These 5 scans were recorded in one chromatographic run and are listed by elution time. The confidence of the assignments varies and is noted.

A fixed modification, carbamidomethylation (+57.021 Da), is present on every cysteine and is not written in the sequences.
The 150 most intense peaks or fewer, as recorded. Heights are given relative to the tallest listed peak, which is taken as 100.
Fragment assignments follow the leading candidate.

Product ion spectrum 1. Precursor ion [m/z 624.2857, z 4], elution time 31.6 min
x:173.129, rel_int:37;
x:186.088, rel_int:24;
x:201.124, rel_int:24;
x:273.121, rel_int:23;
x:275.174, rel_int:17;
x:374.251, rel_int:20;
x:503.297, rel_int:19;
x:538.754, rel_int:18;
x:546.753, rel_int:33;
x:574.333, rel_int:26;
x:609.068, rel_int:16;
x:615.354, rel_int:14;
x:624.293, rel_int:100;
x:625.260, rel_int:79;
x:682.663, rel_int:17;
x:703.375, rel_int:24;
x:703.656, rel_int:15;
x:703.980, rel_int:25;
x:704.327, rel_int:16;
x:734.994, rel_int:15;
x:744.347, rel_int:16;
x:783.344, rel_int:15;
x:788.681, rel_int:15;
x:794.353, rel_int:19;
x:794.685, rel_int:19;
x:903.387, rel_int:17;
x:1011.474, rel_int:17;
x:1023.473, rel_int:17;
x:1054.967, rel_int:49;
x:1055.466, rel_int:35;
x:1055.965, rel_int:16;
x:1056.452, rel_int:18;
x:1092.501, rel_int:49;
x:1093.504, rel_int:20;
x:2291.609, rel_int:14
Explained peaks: 374.251 y3; 503.297 y4; 574.333 y5; 703.375 y6; 1092.501 y9; 546.753 y9^2; 1054.967 y18^2; 794.353 y21^3; 201.124 b2; 783.344 b21^3; 173.129 a2; 186.088 GQ internal; 273.121 SGQ internal; 794.685 y21^3 13C; 1055.466 y18^2 13C; 1055.965 y18^2 13C2; 1093.504 y9 13C
Rank 1: ISGQSSETHVQM(+15.99)TPEM(+31.99)EAEARK
Conf.: very weak, 35%
Also possible: other - moderate, 65%

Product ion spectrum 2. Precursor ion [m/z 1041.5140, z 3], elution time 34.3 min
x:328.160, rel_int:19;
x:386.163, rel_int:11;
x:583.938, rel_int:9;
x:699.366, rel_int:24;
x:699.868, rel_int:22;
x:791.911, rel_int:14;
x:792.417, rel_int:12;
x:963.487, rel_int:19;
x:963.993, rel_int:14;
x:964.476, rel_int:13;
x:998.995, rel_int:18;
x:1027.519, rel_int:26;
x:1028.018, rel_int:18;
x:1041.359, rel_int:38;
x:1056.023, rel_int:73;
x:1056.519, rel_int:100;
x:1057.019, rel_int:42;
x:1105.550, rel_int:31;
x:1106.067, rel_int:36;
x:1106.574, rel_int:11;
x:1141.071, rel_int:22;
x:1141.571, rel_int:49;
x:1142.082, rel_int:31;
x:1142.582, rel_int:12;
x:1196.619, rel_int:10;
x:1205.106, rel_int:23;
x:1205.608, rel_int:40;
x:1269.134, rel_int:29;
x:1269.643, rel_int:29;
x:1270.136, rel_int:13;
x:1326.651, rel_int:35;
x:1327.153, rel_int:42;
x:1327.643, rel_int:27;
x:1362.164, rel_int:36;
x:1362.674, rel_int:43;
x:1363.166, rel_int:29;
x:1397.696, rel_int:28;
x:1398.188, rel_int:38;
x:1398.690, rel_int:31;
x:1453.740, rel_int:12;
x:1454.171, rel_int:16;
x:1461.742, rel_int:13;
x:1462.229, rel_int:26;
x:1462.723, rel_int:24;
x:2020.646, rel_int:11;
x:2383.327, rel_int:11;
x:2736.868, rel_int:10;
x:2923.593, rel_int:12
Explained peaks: 699.366 y13^2; 791.911 y15^2; 963.487 y19^2; 998.995 y20^2; 1027.519 y21^2; 1056.023 y22^2; 1105.550 y23^2; 1141.071 y24^2; 1205.106 y25^2; 1269.134 y26^2; 1326.651 y27^2; 1362.164 y28^2; 1397.696 y29^2; 1461.742 y30^2; 328.160 b3; 699.868 y13^2 13C; 792.417 y15^2 13C; 963.993 y19^2 13C; 1028.018 y21^2 13C; 1056.519 y22^2 13C; 1057.019 y22^2 13C2; 1141.571 y24^2 13C; 1142.082 y24^2 13C2; 1142.582 y24^2 13C3; 1205.608 y25^2 13C; 1269.643 y26^2 13C; 1270.136 y26^2 13C2; 1327.153 y27^2 13C; 1362.674 y28^2 13C; 1363.166 y28^2 13C2; 1398.188 y29^2 13C; 1398.690 y29^2 13C2
Rank 1: AQQAADQQAVGGAGSQAGQPTAQQRPQASASR picked at isotope +1
Conf.: strong, 90%
Elemental formula: C124H205N47O48; Calculated monoisotopic mass: 3120.5045 Da; Bonds covered: 14 of 31

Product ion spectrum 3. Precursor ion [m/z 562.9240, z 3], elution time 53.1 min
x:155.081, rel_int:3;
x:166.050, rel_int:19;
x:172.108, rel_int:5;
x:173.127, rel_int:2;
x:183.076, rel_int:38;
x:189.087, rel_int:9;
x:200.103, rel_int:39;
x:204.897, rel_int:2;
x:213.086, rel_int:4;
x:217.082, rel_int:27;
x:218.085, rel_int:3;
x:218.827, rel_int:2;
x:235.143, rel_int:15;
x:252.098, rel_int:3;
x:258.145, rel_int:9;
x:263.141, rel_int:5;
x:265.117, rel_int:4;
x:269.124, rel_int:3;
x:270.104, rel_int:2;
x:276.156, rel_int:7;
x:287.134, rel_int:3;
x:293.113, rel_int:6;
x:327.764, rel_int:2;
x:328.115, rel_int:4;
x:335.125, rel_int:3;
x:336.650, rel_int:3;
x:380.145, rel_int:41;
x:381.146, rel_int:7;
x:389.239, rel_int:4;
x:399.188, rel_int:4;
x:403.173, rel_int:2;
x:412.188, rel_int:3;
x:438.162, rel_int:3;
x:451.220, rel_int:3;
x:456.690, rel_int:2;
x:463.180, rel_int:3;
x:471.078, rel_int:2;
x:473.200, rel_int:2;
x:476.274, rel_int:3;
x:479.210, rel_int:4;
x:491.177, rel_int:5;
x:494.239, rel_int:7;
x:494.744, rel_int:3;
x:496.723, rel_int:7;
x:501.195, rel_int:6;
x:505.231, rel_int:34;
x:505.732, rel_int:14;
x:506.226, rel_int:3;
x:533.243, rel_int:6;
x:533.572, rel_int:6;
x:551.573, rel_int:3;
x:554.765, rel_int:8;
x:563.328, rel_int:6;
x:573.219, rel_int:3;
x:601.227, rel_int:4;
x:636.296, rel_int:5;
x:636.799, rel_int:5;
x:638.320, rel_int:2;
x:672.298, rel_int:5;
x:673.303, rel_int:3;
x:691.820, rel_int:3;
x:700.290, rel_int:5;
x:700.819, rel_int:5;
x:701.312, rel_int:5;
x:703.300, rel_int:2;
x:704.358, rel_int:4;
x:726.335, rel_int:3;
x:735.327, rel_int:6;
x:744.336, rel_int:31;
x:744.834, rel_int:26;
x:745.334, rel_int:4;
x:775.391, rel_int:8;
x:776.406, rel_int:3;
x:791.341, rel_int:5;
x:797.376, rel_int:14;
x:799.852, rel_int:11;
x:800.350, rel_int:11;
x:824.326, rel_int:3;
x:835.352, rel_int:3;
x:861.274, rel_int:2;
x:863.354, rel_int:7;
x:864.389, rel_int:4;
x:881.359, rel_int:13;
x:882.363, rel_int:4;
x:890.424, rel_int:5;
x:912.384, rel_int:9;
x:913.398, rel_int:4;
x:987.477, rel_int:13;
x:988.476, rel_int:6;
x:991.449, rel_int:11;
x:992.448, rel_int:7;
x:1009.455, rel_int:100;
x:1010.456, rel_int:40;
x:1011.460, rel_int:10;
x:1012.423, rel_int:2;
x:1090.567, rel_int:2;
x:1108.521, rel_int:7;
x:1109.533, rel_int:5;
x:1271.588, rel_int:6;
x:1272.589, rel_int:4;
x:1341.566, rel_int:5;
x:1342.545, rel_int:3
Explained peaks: no assignments
Rank 1: no confident match

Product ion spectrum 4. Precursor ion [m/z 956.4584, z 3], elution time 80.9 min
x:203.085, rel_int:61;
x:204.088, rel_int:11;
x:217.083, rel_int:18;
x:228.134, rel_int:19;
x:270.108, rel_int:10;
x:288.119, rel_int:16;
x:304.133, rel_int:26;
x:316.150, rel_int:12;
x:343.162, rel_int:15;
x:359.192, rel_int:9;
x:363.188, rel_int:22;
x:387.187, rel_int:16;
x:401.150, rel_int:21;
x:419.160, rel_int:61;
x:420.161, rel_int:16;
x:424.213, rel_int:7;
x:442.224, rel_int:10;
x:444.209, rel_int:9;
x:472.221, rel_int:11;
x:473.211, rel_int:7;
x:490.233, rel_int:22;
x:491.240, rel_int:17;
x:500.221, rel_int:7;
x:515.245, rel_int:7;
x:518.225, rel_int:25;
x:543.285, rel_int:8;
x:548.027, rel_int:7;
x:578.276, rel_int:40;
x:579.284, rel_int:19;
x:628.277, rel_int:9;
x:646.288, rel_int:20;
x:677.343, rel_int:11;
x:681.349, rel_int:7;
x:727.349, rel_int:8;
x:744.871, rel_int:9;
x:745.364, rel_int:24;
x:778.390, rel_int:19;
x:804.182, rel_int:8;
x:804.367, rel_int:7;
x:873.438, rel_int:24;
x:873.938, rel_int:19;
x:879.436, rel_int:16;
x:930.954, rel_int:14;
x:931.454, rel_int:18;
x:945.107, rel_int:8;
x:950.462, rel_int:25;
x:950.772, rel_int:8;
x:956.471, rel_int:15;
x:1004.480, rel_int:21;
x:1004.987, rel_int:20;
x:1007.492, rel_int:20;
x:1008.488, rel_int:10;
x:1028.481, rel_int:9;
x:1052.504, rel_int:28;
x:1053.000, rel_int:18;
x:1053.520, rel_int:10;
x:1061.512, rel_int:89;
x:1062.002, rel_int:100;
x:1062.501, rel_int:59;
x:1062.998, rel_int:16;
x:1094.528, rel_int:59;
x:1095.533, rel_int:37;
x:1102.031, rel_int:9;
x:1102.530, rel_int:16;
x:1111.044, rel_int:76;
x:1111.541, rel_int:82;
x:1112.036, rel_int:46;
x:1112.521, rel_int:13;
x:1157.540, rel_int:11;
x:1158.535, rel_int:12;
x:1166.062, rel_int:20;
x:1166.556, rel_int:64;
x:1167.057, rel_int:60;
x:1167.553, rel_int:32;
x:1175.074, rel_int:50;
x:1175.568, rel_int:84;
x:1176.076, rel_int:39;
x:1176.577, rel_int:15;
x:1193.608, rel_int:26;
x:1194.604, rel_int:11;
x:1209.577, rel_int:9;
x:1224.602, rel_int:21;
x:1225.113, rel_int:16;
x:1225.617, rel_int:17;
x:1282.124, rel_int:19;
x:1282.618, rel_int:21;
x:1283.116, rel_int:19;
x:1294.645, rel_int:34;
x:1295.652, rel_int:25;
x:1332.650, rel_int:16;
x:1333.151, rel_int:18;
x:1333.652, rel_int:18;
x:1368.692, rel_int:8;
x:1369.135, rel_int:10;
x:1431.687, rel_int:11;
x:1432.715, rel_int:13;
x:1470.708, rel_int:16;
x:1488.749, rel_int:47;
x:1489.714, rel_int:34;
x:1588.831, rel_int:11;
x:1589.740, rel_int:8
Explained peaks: 363.188 y3; 578.276 y5; 677.343 y6; 778.390 y7; 879.436 y8; 950.462 y9; 1007.492 y10; 1094.528 y11; 1193.608 y12; 1294.645 y13; 1431.687 y14; 1488.749 y15; 744.871 y15^2; 873.438 y18^2; 930.954 y19^2; 1004.480 y20^2; 1061.512 y21^2; 1111.044 y22^2; 1175.074 y23^2; 1224.602 y24^2; 1282.124 y25^2; 1332.650 y26^2; 203.085 b2; 304.133 b3; 419.160 b4; 518.225 b5; 646.288 b6; 745.364 b7; 1175.568 y12-H2O; 1470.708 y15-H2O; 1052.504 y21-H2O^2; 1102.031 y22-H2O^2; 1102.530 y22-NH3^2; 1166.062 y23-H2O^2; 1166.556 y23-NH3^2; 401.150 b4-H2O; 500.221 b5-H2O; 628.277 b6-H2O; 727.349 b7-H2O; 490.233 a5; 217.083 TD internal; 228.134 VQ internal; 270.108 ATD-H2O internal; 288.119 ATD internal; 316.150 TDV internal; 343.162 DVQ internal; 387.187 ATDV internal; 444.209 TDVQ internal; 204.088 b2 13C; 420.161 b4 13C; 579.284 y5 13C; 873.938 y18^2 13C; 931.454 y19^2 13C; 1004.987 y20^2 13C; 1008.488 y10 13C; 1053.000 y21-H2O^2 13C; 1095.533 y11 13C; 1111.541 y22^2 13C; 1112.036 y22^2 13C2; 1167.057 y23-NH3^2 13C; 1167.553 y23-NH3^2 13C2; 1176.577 y12-H2O 13C; 1194.604 y12 13C; 1225.113 y24^2 13C; 1225.617 y24^2 13C2; 1282.618 y25^2 13C; 1283.116 y25^2 13C2; 1295.652 y13 13C; 1333.151 y26^2 13C; 1333.652 y26^2 13C2
Rank 1: MATDVQVNFDSAVGHTVSGATTVSQSEK picked at isotope +1
Conf.: very strong, 99%
Elemental formula: C119H192N34O46S; Calculated monoisotopic mass: 2865.3451 Da; Bonds covered: 21 of 27

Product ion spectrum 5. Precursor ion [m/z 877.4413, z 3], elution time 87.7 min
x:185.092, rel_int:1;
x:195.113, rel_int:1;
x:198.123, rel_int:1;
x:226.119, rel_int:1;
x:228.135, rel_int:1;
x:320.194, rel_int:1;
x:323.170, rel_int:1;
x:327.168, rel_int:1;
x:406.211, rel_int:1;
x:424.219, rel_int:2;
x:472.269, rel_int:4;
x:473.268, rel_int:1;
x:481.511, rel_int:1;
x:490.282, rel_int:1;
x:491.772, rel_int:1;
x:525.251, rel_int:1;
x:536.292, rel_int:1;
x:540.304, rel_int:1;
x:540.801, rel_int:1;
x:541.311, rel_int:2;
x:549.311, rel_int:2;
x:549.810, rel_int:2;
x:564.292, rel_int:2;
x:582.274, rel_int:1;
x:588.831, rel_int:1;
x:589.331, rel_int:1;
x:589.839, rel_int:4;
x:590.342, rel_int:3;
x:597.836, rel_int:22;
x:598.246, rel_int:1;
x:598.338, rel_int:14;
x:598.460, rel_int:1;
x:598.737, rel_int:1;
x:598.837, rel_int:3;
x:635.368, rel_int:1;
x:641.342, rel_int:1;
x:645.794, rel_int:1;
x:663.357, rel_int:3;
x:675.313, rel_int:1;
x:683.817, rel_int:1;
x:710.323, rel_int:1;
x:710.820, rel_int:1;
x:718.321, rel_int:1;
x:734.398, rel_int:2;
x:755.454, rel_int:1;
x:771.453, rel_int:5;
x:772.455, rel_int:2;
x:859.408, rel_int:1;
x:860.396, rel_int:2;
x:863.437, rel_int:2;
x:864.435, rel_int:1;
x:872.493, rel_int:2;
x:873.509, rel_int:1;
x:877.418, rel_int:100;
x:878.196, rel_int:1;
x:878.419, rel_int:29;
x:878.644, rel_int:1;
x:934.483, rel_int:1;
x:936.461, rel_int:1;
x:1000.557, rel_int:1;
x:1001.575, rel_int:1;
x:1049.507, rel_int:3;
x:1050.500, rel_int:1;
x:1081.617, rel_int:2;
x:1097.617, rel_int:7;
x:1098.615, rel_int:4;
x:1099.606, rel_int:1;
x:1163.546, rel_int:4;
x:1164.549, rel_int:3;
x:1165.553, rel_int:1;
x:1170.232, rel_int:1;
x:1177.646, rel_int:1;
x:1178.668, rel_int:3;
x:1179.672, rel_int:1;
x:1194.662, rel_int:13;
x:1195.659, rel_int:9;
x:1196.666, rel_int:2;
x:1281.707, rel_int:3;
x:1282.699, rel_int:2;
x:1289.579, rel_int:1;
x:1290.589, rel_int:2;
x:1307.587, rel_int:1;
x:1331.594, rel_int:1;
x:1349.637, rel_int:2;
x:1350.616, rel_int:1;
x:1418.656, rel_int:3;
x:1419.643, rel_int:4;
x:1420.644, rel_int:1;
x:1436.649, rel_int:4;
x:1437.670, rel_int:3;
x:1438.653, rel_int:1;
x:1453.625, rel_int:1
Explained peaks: 490.282 y3; 771.453 y6; 872.493 y7; 1000.557 y8; 1097.617 y9; 549.311 y9^2; 1194.662 y10; 597.836 y10^2; 1281.707 y11; 641.342 y11^2; 228.135 b2; 564.292 b5; 663.357 b6; 734.398 b7; 863.437 b8; 934.483 b9; 1049.507 b10; 525.251 b10^2; 1163.546 b11; 582.274 b11^2; 1349.637 b12; 675.313 b12^2; 1436.649 b13; 472.269 y3-H2O; 491.772 y8-H2O^2; 540.304 y9-H2O^2; 1177.646 y10-NH3; 588.831 y10-H2O^2; 589.331 y10-NH3^2; 1331.594 b12-H2O; 1418.656 b13-H2O; 1419.643 b13-NH3; 710.323 b13-NH3^2; 536.292 a5; 635.368 a6; 185.092 SP internal; 195.113 PP internal; 198.123 PQ-CO internal; 226.119 PQ internal; 323.170 PPQ internal; 327.168 PQT internal; 424.219 PPQT internal; 473.268 y3-H2O 13C; 540.801 y9-H2O^2 13C; 549.810 y9^2 13C; 598.338 y10^2 13C; 598.837 y10^2 13C2; 710.820 b13-NH3^2 13C; 772.455 y6 13C; 864.435 b8 13C; 1098.615 y9 13C; 1164.549 b11 13C; 1165.553 b11 13C2; 1195.659 y10 13C; 1196.666 y10 13C2; 1282.699 y11 13C; 1420.644 b13-NH3 13C
Rank 1: VQQAHVAEADNWSPPQTPALW(+15.99)IR
Conf.: moderate, 70%
Also possible: other - very weak, 30%

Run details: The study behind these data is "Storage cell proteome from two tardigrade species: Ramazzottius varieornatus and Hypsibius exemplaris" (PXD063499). The study covers Ramazzottius varieornatus and Hypsibius exemplaris. Conditions of this sample: material: storage cells; treatment: starved 48 h. The protease here was trypsin. Instrument used: Orbitrap Exploris 480. Fragmentation used: HCD.